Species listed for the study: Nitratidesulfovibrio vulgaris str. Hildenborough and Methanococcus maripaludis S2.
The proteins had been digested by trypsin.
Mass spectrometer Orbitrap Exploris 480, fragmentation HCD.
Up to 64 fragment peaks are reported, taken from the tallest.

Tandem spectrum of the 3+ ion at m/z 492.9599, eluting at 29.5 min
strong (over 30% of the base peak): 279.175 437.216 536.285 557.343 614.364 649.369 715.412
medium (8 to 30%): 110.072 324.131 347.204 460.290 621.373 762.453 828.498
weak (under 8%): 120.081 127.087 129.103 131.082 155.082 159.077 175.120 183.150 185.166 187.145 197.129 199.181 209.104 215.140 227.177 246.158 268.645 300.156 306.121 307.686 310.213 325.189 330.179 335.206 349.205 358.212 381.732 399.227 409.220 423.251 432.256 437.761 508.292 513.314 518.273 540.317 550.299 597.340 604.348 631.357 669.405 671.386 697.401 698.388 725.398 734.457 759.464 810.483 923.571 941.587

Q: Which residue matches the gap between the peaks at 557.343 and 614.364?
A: The residue matching the gap of 57.021 is glycine (G), residue mass 57.021.

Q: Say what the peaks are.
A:
y1+	175.120
y2+	246.158
y3+	347.204
y4+	460.290
y5+	557.343
y5++	279.175
y6+	614.364
y6++	307.686
y7+	715.412
y7++	358.212
y8+	828.498
y9+	941.587
b2+	209.104
b3+	324.131
b4+	437.216
b5+	536.285
b5++	268.645
b6+	649.369
b6++	325.189
b7+	762.453
b7++	381.732
b8++	432.256
y3-NH3+	330.179
y5-NH3+	540.317
y6-NH3+	597.340
y7-H2O+	697.401
y7-NH3+	698.388
y7-H2O++	349.205
y8-H2O+	810.483
y9-H2O+	923.571
b3-H2O+	306.121
b5-H2O+	518.273
b6-H2O+	631.357
b8-H2O++	423.251
a4+	409.220
a5+	508.292
a6+	621.373
a7+	734.457
internal GP-CO	127.087
internal TG-CO	131.082
internal GP	155.082
internal TG	159.077
internal IT-CO	187.145
internal IT-H2O	197.129
internal LI-CO	199.181
internal IT	215.140
internal LI	227.177
internal ADI	300.156
internal ADIV	399.227
imm H	110.072

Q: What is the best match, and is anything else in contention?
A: HADIVLITGPLTAR (99%)

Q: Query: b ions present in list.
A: b2, b3, b4, b5, b6, b7 and b8.

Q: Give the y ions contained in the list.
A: y1, y2, y3, y4, y5, y6, y7, y8 and y9.

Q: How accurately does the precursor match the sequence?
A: The calculated m/z is 492.9559, so the error is +8.0 ppm.

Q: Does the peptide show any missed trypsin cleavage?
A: None.